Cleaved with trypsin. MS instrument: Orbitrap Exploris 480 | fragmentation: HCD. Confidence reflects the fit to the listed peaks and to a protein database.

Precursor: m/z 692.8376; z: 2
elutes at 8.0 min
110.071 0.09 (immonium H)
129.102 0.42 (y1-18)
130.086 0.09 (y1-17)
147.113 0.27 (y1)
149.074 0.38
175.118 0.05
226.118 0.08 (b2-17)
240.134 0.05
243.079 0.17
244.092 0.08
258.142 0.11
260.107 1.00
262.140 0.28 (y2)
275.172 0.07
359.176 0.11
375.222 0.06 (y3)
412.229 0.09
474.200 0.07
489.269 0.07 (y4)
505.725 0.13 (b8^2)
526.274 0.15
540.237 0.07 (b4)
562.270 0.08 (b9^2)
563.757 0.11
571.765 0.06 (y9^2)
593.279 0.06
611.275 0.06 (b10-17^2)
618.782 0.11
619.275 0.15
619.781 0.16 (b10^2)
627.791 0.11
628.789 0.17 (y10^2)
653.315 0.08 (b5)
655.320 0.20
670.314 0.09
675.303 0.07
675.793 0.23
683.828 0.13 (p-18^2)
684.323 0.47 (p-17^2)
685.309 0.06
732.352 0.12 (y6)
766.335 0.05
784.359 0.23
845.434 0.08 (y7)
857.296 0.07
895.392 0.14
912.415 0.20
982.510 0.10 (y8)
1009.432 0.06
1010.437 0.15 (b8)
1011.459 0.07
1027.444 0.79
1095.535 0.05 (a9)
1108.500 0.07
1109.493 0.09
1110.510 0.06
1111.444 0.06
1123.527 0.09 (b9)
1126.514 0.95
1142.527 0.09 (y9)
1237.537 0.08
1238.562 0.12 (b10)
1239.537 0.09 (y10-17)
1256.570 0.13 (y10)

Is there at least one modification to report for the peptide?
Yes, as follows: carbamidomethylation on C3.

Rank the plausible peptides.
KNC[Carbamidomethyl]HLNENIDK - 99%

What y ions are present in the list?
y1, y2, y3, y4, y6, y7, y8, y9 and y10.

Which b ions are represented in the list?
b4, b5, b8, b9 and b10.

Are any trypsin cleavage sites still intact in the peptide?
1 skipped, after K1.

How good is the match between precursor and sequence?
m/z calculated: 692.8355. Resulting error: +3.0 ppm.